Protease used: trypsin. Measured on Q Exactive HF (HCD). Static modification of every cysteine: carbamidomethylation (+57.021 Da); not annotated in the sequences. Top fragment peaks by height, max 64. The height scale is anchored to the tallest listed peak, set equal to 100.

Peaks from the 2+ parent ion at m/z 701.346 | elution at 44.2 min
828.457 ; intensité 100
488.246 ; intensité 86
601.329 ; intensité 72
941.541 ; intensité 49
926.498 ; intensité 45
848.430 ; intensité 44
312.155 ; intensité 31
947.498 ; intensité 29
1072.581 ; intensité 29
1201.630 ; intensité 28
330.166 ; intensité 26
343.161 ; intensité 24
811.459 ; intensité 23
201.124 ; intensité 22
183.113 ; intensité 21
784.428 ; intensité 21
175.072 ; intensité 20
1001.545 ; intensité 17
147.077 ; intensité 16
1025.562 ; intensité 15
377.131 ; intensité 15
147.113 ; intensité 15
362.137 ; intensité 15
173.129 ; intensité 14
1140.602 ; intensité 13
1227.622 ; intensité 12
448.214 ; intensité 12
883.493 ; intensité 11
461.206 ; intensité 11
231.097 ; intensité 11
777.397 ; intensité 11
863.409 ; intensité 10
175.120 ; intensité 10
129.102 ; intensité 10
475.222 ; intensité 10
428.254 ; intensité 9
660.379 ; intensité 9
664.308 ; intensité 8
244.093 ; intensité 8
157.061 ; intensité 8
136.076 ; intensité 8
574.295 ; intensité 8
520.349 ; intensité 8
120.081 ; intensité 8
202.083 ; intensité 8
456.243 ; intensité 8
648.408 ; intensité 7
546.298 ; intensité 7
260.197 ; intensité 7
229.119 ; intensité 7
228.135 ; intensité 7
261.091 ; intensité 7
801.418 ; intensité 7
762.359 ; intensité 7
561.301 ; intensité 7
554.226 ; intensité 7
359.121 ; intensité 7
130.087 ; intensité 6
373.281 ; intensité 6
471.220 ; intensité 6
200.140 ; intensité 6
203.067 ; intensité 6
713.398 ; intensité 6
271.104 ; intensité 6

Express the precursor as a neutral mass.
The expression (m/z − 1.00728) × 2 evaluates to 1400.677 Da.

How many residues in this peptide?
12 residues long.

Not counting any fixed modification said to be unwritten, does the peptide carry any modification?
Negative.

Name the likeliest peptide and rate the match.
SSSDVDYQFIIK (confidence 99%)

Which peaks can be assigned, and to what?
120.081 imm. F | 129.102 y1-H2O | 130.087 y1-NH3 | 136.076 imm. Y | 147.077 a2 | 147.113 y1 | 157.061 b2-H2O | 175.072 b2 | 244.093 b3-H2O | 260.197 y2 | 359.121 b4-H2O | 373.281 y3 | 377.131 b4 | 520.349 y4 | 554.226 internal DYQF | 648.408 y5 | 926.498 y7 | 1025.562 y8 | 1140.602 y9 | 1227.622 y10
Another precursor seems to contribute: VTEMLQVLPSER (2+), giving 175.120 y1 | 201.124 b2 | 330.166 b3 | 461.206 b4 | 488.246 y4 | 574.295 b5 | 601.329 y5 | 801.418 b7 | 828.457 y7 | 941.541 y8 | 1072.581 y9 | 1201.630 y10